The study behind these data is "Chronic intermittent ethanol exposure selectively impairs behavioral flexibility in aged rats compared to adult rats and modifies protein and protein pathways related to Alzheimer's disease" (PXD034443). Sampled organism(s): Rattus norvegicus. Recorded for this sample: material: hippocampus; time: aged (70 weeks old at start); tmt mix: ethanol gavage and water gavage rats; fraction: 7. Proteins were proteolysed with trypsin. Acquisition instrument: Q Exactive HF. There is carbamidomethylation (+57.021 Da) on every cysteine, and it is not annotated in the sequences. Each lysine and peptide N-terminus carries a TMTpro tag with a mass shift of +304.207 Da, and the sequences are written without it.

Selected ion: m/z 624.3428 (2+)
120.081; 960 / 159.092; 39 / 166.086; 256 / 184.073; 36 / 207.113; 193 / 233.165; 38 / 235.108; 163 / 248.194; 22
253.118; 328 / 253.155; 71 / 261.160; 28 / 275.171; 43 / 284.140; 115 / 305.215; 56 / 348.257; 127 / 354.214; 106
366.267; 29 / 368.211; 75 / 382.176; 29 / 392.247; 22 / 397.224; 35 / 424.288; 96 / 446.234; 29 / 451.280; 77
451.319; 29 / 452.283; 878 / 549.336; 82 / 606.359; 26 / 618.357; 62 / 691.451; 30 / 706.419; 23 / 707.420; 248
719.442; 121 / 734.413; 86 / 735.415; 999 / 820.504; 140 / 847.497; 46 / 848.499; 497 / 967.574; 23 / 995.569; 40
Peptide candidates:
- FPWLFSF [99%]
Elemental formula: C60[13C]7H87N9[15N]2O12
Explained intensity: 80%
Organism: Rattus norvegicus
Residues whose order the peaks leave open: none
Matched peaks: immonium F at 120.081, immonium W at 159.092, y1 at 166.086, internal-LF-CO at 233.165, y2-H2O at 235.108, y2 at 253.118, internal-LF at 261.160, internal-PW at 284.140, intact tag at 305.215, y3-H2O at 382.176, internal-PWL at 397.224, a1 at 424.288, b1 at 452.283, b2 at 549.336, a3 at 707.420, b3 at 735.415, a4 at 820.504, b4 at 848.499, a5 at 967.574, b5 at 995.569